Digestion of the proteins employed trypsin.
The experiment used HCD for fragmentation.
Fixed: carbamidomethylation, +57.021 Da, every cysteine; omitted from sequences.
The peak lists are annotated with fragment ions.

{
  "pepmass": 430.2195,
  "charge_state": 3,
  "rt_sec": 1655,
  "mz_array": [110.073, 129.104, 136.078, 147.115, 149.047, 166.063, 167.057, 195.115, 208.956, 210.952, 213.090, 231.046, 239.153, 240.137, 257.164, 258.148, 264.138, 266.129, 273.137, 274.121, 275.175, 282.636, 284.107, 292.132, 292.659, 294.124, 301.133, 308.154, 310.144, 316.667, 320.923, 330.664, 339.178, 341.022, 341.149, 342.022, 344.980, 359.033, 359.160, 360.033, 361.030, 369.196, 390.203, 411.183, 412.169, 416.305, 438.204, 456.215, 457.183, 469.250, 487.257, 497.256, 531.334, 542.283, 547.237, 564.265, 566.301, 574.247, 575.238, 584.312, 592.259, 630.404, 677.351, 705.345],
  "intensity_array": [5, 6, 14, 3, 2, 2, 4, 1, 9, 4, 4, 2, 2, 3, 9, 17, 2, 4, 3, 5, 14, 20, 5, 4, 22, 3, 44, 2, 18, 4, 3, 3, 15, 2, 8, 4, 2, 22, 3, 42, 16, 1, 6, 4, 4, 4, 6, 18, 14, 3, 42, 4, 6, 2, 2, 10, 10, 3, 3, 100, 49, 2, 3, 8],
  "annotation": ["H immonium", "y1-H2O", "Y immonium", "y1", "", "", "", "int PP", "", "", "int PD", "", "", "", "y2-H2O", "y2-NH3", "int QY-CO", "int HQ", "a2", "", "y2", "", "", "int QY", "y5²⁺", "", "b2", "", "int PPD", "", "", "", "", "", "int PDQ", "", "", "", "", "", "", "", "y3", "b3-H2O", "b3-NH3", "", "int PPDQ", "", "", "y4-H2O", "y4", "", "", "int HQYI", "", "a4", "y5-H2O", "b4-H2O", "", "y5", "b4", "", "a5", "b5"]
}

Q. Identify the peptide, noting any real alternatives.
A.
1) YHQYIPPDQK (confidence 99%)

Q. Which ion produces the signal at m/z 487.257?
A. m/z 487.257 is assigned as y4, that is, the last 4 residues (PDQK), charge 1+.

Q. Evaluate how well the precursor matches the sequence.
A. m/z calculated: 430.2155. Resulting error: +9.2 ppm.

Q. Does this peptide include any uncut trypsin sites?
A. No, none.